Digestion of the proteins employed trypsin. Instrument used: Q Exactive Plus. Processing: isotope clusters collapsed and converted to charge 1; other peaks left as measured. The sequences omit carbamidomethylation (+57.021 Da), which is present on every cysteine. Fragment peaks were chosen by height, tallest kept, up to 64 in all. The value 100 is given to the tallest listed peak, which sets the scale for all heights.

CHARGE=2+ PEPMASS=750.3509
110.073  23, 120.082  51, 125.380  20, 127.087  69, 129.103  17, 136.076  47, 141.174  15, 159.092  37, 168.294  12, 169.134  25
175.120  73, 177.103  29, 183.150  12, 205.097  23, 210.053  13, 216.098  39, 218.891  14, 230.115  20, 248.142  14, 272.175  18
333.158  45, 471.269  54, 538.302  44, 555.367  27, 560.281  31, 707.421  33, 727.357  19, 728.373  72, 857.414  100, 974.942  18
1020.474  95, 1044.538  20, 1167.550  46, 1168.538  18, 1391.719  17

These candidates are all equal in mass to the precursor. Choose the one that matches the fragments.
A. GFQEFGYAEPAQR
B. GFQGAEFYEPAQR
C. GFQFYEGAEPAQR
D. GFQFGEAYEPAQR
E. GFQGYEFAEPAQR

Which one? C, GFQFYEGAEPAQR. The matched b and y ions number 5 for A, 5 for B, 8 for C, 6 for D and 5 for E.

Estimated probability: 99%
Annotation:
* 120.082 = immonium F
* 136.076 = immonium Y
* 175.120 = y1
* 177.103 = a2
* 205.097 = b2
* 333.158 = b3
* 471.269 = y4
* 728.373 = y7
* 857.414 = y8
* 1020.474 = y9
* 1167.550 = y10